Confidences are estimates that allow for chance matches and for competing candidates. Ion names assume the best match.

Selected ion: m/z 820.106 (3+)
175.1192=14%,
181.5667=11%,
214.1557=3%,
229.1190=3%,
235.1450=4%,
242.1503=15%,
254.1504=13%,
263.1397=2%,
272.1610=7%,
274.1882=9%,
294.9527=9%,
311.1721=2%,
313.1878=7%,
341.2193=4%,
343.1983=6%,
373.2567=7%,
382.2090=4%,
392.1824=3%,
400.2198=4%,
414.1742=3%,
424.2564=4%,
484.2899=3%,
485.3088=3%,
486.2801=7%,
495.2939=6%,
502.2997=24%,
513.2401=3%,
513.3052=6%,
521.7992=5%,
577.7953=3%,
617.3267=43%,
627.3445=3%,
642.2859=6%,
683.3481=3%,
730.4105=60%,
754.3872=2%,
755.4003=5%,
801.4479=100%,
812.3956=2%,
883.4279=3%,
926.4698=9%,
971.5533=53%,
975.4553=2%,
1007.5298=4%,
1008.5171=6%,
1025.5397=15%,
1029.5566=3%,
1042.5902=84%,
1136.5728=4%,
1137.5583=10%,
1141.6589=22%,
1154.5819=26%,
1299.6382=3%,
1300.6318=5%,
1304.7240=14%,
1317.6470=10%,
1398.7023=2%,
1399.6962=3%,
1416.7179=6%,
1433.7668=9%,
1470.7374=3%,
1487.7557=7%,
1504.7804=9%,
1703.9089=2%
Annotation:
ion	m/z
y1	175.1192
AK[+42.0106]-CO internal	214.1557
VE internal	229.1190
YV-CO internal	235.1450
AK[+42.0106] internal	242.1503
b3-H2O	254.1504
YV internal	263.1397
b3	272.1610
y2	274.1882
AK[+42.0106]A internal	313.1878
VAK[+42.0106] internal	341.2193
b4	343.1983
y3	373.2567
b5-H2O	382.2090
VEY internal	392.1824
b5	400.2198
NQGN internal	414.1742
y4-H2O	484.2899
a6	485.3088
y8²⁺	486.2801
b6-H2O	495.2939
y4	502.2997
b6	513.3052
y9²⁺	521.7992
y5	617.3267
b7	627.3445
y6	730.4105
b8	755.4003
y7	801.4479
b10	926.4698
y8	971.5533
b11-H2O	1007.5298
b11-NH3	1008.5171
b11	1025.5397
y9	1042.5902
b12-H2O	1136.5728
b12-NH3	1137.5583
y10	1141.6589
b12	1154.5819
b13-H2O	1299.6382
y11	1304.7240
b13	1317.6470
b14-H2O	1398.7023
b14-NH3	1399.6962
b14	1416.7179
y12	1433.7668
b15-NH3	1470.7374
b15	1487.7557
y15	1703.9089
Potential peptides:
1) ASIAGLNQGNVEYVAK[+42.0106]AIDEVVR | 0.99
PTMs: acetylation on K16; Molecular formula: C107H176N30O36; Explained intensity: 91%; Cleavages seen: 19 of 22; Organism: Saccharomyces cerevisiae; Observed mass: 2457.296 Da; Stretches of unproven order: A1-I3, G9-N10

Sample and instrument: The specimen is from Saccharomyces cerevisiae. Sample conditions: material: cells; medium: medium lacking leucine and uracil. Proteins were digested with trypsin. Fragmentation was carried out by HCD, with Orbitrap Eclipse as the instrument.